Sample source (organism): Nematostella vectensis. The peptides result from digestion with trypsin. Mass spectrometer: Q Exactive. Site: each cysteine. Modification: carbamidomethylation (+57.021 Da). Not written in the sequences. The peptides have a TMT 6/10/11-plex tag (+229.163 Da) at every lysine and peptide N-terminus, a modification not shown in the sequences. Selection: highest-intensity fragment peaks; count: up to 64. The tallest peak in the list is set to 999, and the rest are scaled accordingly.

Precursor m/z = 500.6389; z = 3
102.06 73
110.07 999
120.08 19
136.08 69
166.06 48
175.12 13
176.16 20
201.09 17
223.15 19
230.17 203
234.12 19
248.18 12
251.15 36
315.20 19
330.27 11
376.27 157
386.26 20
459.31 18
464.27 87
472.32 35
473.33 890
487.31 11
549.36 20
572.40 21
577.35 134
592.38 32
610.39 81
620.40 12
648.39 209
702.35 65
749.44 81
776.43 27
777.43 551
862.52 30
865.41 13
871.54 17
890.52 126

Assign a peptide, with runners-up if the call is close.
SFLAEIHPK
Confidence in the match: 99%
Other possibilities: -

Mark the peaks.
mz,ion
110.07,immonium H
473.33,y2+
777.43,b5+
648.39,b4+
230.17,cleaved tag
376.27,y1+
577.35,b3+
890.52,b6+
464.27,b2+
749.44,a5+
610.39,y3+
102.06,immonium E
251.15,internal IH
592.38,y3-H2O+
862.52,a6+
549.36,a3+
120.08,immonium F
223.15,internal IH-CO
201.09,internal AE
620.40,a4+

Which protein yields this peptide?
Gamma-secretase-activating protein C-terminal domain-containing protein (NEMVEDRAFT_v1g237945, A7RFW0), residues 136 to 144.